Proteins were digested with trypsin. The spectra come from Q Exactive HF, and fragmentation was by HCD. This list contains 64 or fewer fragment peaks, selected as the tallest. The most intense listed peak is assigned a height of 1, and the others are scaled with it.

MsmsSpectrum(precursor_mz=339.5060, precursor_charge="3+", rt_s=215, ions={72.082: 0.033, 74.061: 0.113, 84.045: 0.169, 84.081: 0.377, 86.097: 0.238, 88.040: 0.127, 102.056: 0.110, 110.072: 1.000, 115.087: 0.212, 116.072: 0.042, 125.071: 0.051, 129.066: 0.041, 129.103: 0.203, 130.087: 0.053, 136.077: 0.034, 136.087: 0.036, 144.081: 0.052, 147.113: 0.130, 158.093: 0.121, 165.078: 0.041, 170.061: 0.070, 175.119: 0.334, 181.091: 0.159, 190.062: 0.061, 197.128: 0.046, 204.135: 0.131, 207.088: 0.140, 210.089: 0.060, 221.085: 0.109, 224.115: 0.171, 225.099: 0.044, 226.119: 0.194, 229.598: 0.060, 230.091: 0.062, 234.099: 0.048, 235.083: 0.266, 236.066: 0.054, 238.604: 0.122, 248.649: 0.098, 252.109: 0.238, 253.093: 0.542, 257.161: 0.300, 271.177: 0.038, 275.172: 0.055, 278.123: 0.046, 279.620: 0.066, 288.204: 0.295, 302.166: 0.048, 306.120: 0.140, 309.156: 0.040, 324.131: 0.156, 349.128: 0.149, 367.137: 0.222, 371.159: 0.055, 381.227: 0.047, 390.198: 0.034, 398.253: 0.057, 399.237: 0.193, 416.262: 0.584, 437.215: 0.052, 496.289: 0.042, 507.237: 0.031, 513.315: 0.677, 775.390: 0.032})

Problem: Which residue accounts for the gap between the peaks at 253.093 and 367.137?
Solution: The gap is 114.044, which matches asparagine (N), residue mass 114.043.

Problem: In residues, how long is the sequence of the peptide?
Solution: Length: 8 residues.

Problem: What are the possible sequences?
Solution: DHNHPQLR, 99%

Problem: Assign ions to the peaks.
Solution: immonium Q-NH3 84.045; immonium L/I 86.097; a1 88.040; immonium H 110.072; y1-NH3 158.093; y1 175.119; int(HN-CO) 224.115; a2 225.099; int(PQ) 226.119; b2-H2O 235.083; y4-NH3^2 248.649; int(HN) 252.109; b2 253.093; y4^2 257.161; y2-NH3 271.177; y2 288.204; b3-H2O 349.128; b3 367.137; y3-H2O 398.253; y3-NH3 399.237; y3 416.262; y4-NH3 496.289; y4 513.315

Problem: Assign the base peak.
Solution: That's immonium H at m/z 110.072, in other words the immonium ion of histidine.

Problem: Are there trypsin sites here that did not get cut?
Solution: Zero.